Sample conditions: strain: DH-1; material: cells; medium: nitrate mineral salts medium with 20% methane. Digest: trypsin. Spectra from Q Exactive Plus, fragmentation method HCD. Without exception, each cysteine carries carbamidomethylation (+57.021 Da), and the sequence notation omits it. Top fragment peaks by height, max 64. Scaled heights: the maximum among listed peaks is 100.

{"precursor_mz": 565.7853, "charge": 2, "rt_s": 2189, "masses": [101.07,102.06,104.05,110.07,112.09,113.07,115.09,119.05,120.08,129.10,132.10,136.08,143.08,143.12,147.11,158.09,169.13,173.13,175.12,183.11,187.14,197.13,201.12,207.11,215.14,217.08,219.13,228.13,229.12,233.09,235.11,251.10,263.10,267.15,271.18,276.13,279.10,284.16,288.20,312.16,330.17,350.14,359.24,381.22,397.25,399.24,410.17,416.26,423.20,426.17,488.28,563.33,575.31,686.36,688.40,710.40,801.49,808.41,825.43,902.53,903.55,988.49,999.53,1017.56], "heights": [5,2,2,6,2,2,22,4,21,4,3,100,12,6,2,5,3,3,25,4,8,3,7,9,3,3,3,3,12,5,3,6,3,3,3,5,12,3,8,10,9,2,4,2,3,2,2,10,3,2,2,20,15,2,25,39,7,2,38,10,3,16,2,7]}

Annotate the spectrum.
175.12 [y_1]; 288.20 [y_2]; 416.26 [y_3]; 563.33 [y_4]; 710.40 [y_5]; 825.43 [y_6]; 988.49 [y_7]; 143.08 [b_2]; 158.09 [y_1-NH3]; 271.18 [y_2-NH3]; 399.24 [y_3-NH3]; 115.09 [a_2]; 207.11 [int AY-CO]; 235.11 [int AY]; 251.10 [int YD-CO]; 263.10 [int DF]; 276.13 [int FQ]; 279.10 [int YD]; 350.14 [int AYD]; 410.17 [int DFF]; 423.20 [int FFQ]; 426.17 [int YDF]; 101.07 [imm Q]; 112.09 [imm R-NH3]; 120.08 [imm F]; 136.08 [imm Y]

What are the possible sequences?
#1 AAYDFFQLR [99%]

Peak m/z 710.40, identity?
The annotation at m/z 710.40 is y_5, which stands for the last 5 residues (FFQLR), charge 1+.